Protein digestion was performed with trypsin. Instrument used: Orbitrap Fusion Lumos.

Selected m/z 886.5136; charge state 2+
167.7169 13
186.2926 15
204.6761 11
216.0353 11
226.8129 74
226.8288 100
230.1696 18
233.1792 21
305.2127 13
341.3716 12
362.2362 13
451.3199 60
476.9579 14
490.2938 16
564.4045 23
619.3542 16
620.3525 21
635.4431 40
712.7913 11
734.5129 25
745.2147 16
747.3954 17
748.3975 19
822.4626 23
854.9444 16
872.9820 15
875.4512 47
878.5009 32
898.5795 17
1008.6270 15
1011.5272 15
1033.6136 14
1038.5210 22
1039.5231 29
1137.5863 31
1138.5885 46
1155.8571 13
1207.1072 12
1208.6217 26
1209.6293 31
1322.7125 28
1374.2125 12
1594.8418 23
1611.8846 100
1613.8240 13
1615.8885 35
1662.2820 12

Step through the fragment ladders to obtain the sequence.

The precursor, m/z 886.5136 with charge state 2+, has neutral mass 1771.013 Da.

The y ions, taken from the C-terminus, build up from water plus a proton (19.018):
y1 451.3199: +432.3021 = K(+304.21)
y2 564.4045: +113.0846 = L/I
y3 635.4431: +71.0386 = A
y4 734.5129: +99.0698 = V
Remainder from the last y ion to MH+: 1037.51 = an open gap

The b series goes from the N-terminus, and its starting value is a proton (1.007):
b1 362.2362: +361.2289 = G with the terminal +304.21
b2 490.2938: +128.0576 = Q
b4 747.3954: +257.1016 = a gap that may be A + W, or E + Q (this step gives no order)
b5 875.4512: +128.0558 = Q
b6 1038.5210: +163.0698 = Y
b7 1137.5863: +99.0653 = V
b8 1208.6217: +71.0354 = A
Last b ion to whole peptide (MH+, less water): 545.39 = a gap that may be K(+304.21) + L/I (this step gives no order)

The steps fix [TMTpro]-GQ(257.1016 Da)QYVALK[TMTpro], where a mass stands for residues that they leave open. Read L as L or I.

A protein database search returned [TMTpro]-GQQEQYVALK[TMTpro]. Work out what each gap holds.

QE accounts for the 257.1016 gap (calc. 257.101).
Whole peptide: calculated 1771.013 Da, measured 1771.013.

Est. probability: 99%
Fragment ions:
* 451.3199 = y1
* 875.4512 = b5
* 635.4431 = y3
* 1209.6293 = b8 13C
* 1137.5863 = b7
* 1039.5231 = b6 13C
* 1208.6217 = b8
* 734.5129 = y4
* 564.4045 = y2
* 1038.5210 = b6
* 747.3954 = b4
* 490.2938 = b2
* 362.2362 = b1
* 305.2127 = cleaved tag